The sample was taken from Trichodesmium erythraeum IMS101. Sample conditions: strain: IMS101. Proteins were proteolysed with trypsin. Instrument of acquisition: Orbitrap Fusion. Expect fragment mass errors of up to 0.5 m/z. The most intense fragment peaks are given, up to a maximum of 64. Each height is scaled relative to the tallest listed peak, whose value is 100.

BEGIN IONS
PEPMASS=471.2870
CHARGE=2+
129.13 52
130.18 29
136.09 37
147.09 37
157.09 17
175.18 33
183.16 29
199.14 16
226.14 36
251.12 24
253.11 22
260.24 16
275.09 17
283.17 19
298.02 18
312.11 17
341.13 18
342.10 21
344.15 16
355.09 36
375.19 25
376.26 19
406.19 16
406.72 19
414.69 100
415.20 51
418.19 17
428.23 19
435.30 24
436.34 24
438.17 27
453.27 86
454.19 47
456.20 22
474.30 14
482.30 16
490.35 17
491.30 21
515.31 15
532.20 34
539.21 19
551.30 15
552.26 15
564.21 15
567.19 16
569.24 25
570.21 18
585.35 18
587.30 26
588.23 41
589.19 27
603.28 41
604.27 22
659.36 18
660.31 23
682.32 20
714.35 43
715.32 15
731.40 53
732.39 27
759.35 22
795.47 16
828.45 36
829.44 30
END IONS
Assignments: 129.13: y1-H2O; 147.09: y1; 183.16: a2; 260.24: y2; 414.69: y7²⁺; 474.30: y4; 551.30: b5-H2O; 552.26: b5-NH3; 569.24: b5; 585.35: y5-H2O; 603.28: y5; 604.27: y5 13C; 682.32: b6; 731.40: y6; 732.39: y6 13C; 795.47: b7; 828.45: y7
Top candidate: LPQETLLK (prob. 0.99)
Precursor error: +0.1 ppm | Share of listed intensity explained: 31% | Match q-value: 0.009 | Protein: Protein splicing site (Tery_1543, Q115K1) | Residues whose order the peaks leave open: none